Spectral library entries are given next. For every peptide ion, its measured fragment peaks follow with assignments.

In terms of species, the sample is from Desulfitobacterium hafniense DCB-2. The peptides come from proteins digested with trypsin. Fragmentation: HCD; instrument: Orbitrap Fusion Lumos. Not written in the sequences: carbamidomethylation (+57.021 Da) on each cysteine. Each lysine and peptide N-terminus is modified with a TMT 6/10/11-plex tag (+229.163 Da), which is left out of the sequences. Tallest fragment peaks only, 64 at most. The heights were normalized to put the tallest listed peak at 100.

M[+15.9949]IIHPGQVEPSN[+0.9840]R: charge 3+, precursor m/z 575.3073
101.071 5 Q immonium
110.072 74 H immonium
136.076 5
155.082 19 internal PG
158.093 7 y1-NH3
172.109 7
175.120 50 y1
178.253 22
183.113 5
186.088 6 internal GQ
206.093 5
230.171 22 tag ion
231.652 6
235.120 6 internal HP
244.142 6
255.146 7
272.137 10 y2-H2O
283.141 42 internal PGQ
284.125 18
285.214 6
290.147 18 y2
313.209 19
338.723 14
354.215 5
356.725 7
370.722 9 b4²⁺
372.283 22
376.278 7
377.208 28 b1
382.210 8 internal PGQV
383.194 6
398.298 12
415.760 9
426.294 46 b2-CH4SO
447.759 7 b6²⁺
456.222 10 y4-H2O
457.206 10 y4-NH3
462.297 7 a2
473.249 32
474.233 57 y4
480.291 8
490.292 42 b2
492.743 25 y9²⁺
511.254 7 internal PGQVE
511.384 16
535.621 5
539.378 100 b3-CH4SO
554.309 17
585.267 6 y5-H2O
602.292 9
603.276 16 y5
603.377 47 b3
648.443 27
676.438 42 b4-CH4SO
701.361 15
702.346 28 y6
712.441 10 a4
740.436 24 b4
813.383 8 y7-NH3
830.403 20 y7
870.401 7 y8-NH3
887.425 76 y8
984.478 71 y9
992.588 6
Conf.: almost certain, 98%

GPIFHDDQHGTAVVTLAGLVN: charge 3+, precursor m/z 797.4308
110.072 18 H immonium
133.061 28 y1
143.119 8 internal AV-CO
171.114 5 internal AV
178.251 6
185.166 6
187.145 8 internal TL-CO
215.104 8 y2-NH3
215.140 5 internal TL
230.171 7 tag ion
232.130 21 y2
242.151 10 internal LAG
287.193 8 b1
445.223 6
448.747 6 b6²⁺
469.336 10 a3
472.903 17
478.906 19
496.582 22
497.331 21 b3
502.585 46
506.261 14 b7²⁺
514.774 5
526.277 20
535.608 20
556.294 6
568.631 5
570.291 17 b8²⁺
596.310 29
596.644 35
602.313 6
616.405 7 a4
624.823 25
638.820 32 b9²⁺
644.400 28 b4
667.331 36 b10²⁺
694.852 9
695.843 11
703.858 11
708.850 61 b11-H2O²⁺
717.856 45 b11²⁺
730.871 5
731.361 15
739.376 12
744.368 57 b12-H2O²⁺
753.374 100 b12²⁺
779.905 6
781.460 10 b5
788.911 26
793.903 10 b13-H2O²⁺
794.404 11 b13-H2O²⁺ isotope
802.908 91 b13²⁺
838.444 6
852.442 33 b14²⁺
880.957 6
881.461 7
884.956 8
893.961 69 b15-H2O²⁺
896.487 20 b6
902.966 11 b15²⁺
1011.514 49 b7
1111.578 6 a8
1139.573 34 b8
1276.632 6 b9
Conf.: almost certain, 99%

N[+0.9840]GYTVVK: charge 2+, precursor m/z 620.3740
110.072 26
118.087 11
136.076 16 Y immonium
156.124 9
173.129 14
175.109 10
178.253 65
185.093 11
200.140 9
201.124 11
219.135 24
230.171 81 tag ion
248.182 18
273.213 15
284.162 8
345.199 100 b1
361.540 13
361.875 23
362.208 27
376.278 39 y1
385.216 10
390.557 16
390.890 8
394.547 8
399.555 22
399.889 36
400.223 39
415.763 25
416.264 38
422.578 8
422.909 8
460.925 8
475.347 18 y2
475.932 12
484.292 11
484.795 13
492.808 7
541.809 17
542.308 37
574.415 9 y3
585.833 9
590.822 8
598.828 22
599.330 40
599.830 59
641.873 10
642.377 20
648.321 7 b4-H2O
655.370 13
656.373 17
666.332 12 b4
675.465 7 y4
704.383 9
712.893 28
713.395 69
737.408 8 a5
765.402 14 b5
831.521 12
864.469 12 b6
895.549 43 y6
1010.575 10
1081.614 21
1082.612 22
1084.621 14
Conf.: almost certain, 99%

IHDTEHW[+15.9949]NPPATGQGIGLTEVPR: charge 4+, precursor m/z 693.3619
110.072 10 H immonium
143.118 14 internal GI-CO
158.093 3 y1-NH3
171.114 4 internal GI
175.087 4
175.120 10 y1
178.250 3
186.088 5 internal GQ
195.114 4 internal PP
212.140 4
230.171 7 tag ion
231.099 8 internal TE
243.110 3 internal GQG
252.135 3
254.151 5 internal GLT-H2O
255.146 24 y2-NH3
266.151 10 internal PPA
272.162 3 internal GLT
272.173 18 y2
299.115 4
315.261 5 a1
343.256 8 b1
349.189 7
367.199 5 internal PPAT
371.242 20 y3
383.194 6
401.205 3 internal GLTE
424.221 4 internal PPATG
426.876 9 b8³⁺
441.248 5
459.227 4 b9³⁺
467.754 9
480.317 5 b2
481.751 12 b6²⁺
500.285 16 y4
552.281 6 internal PPATGQ
573.284 3
582.789 14 b7²⁺
591.292 4
595.344 21 b3
601.333 41 y5
609.302 9
625.813 4
630.805 9 b8-H2O²⁺
639.810 37 b8²⁺
688.337 19 b9²⁺
696.393 6 b4
714.418 15 y6
753.429 6 y7-H2O
771.440 100 y7
772.383 7 b11²⁺
797.440 7 a5
813.901 4 b12-H2O²⁺
825.435 33 b5
851.418 3 b13²⁺
884.524 7 y8
934.499 9 a6
941.546 19 y9
943.957 7 b15²⁺
962.495 27 b6
1164.570 10 b7
1250.618 4 a8
1260.602 6 b8-H2O
1278.613 34 b8
Conf.: highly likely, 90%

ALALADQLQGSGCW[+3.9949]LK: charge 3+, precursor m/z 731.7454
101.071 10 Q immonium
115.051 4
116.071 5
132.223 5
133.061 10
146.061 12
167.218 6
170.222 5
172.237 5
174.056 14
178.251 75
179.826 5
187.072 12 internal AD
193.881 5
197.129 7
206.096 5
211.994 6
218.060 6 internal GC
223.432 6
227.176 7
230.171 47 tag ion
242.151 7 internal QL
244.094 16 internal DQ
273.214 11 a1
275.728 6
299.712 8
300.157 10 internal LAD
301.208 12 b1
330.142 10 internal QGSG
335.231 10
340.905 5
351.115 7 internal CW[+3.9949]
376.278 83 y1
414.294 35 b2
465.601 5
470.264 9
485.331 81 b3
488.882 6
489.363 56 y2
570.420 7 a4
575.677 6
598.416 100 b4
655.400 8
660.430 6
662.411 12 y3-NH3
669.453 56 b5
679.438 28 y3
706.183 6
783.486 7
784.480 87 b6
801.507 20
839.469 13 y4
884.547 9 a7
896.491 32 y5
912.539 62 b7
927.520 7
983.523 18 y6
1025.620 14 b8
1040.544 57 y7
1146.601 7
1151.581 12 y8-NH3
1168.603 10 y8
1336.838 7
1902.255 7
Conf.: highly likely, 90%